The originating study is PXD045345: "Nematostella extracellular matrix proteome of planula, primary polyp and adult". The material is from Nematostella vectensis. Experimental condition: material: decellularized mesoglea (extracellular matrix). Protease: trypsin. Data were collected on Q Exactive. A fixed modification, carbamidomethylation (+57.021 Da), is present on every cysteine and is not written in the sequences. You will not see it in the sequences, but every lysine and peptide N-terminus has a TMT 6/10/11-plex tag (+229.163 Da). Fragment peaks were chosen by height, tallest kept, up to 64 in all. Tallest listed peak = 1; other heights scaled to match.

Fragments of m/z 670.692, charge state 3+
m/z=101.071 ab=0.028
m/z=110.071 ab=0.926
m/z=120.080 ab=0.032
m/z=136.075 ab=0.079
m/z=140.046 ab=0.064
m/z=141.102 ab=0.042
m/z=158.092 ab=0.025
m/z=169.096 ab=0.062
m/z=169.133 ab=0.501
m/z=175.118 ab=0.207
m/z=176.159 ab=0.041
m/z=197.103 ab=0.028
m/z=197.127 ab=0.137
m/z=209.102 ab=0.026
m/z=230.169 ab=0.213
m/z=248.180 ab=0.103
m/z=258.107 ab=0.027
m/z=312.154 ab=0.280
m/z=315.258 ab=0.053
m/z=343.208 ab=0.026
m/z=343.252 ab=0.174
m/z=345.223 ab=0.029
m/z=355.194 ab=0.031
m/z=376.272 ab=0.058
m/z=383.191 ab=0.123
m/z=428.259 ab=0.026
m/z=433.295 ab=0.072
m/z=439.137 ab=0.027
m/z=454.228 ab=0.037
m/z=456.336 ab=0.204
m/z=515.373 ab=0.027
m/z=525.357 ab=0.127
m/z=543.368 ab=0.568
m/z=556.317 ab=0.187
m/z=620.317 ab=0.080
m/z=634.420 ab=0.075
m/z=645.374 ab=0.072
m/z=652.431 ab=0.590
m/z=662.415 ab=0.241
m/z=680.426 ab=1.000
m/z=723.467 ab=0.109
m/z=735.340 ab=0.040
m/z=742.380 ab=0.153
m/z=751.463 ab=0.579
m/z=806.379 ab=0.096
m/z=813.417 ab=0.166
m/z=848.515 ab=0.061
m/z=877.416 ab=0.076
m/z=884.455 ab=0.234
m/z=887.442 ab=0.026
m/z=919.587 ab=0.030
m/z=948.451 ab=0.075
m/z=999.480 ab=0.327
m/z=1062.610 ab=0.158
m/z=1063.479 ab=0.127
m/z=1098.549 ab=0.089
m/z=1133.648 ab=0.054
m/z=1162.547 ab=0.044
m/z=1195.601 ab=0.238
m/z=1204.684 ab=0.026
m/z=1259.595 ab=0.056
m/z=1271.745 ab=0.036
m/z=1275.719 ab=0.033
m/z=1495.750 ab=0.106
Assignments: y1 +R at 175.118 | y3 +AV at 345.223 | y5 +QM(+15.99) at 620.317 | y6 +D at 735.340 | y7 +A at 806.379 | y8 +A at 877.416 | y9 +A at 948.451 | y10 +D at 1063.479 | y11 +V at 1162.547 | y12 +P at 1259.595 | b1 +L at 343.252 | b2 +I at 456.336 | b3 +S at 543.368 | b4 +H at 680.426 | b5 +A at 751.463 | b6 +P at 848.515 | b8 +VD at 1062.610 | b9 +A at 1133.648 | b10 +A at 1204.684 | b11 +A at 1275.719 | y1-NH3 at 158.092 | y4-CH4SO at 428.259 | y5-CH4SO at 556.317 | y7-CH4SO at 742.380 | y8-CH4SO at 813.417 | y9-CH4SO at 884.455 | y10-CH4SO at 999.480 | y11-CH4SO at 1098.549 | y12-CH4SO at 1195.601 | b3-H2O at 525.357 | b4-H2O at 662.415 | a1 at 315.258 | a3 at 515.373 | a4 at 652.431 | a5 at 723.467 | internal-AP-CO at 141.102 | internal-AP at 169.096 | internal-PV-CO at 169.133 | internal-PV at 197.127 | internal-HA at 209.102 | internal-DAA at 258.107 | internal-PVD at 312.154 | internal-APVD at 383.191 | internal-PVDAA at 454.228 | Imm-Q at 101.071 | Imm-H at 110.071 | whole tag at 230.169
Candidates:
  LISHAPVDAAADQM(+15.99)AVR [0.99]
PTMs: oxidation on M14 | Calculated monoisotopic mass: 2009.0567 Da | Bonds covered: 14 of 16 | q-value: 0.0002 | Species: Nematostella vectensis | Neutral mass: 2009.054 Da | Order not fixed by the main ion series: Q13-M14, A15-V16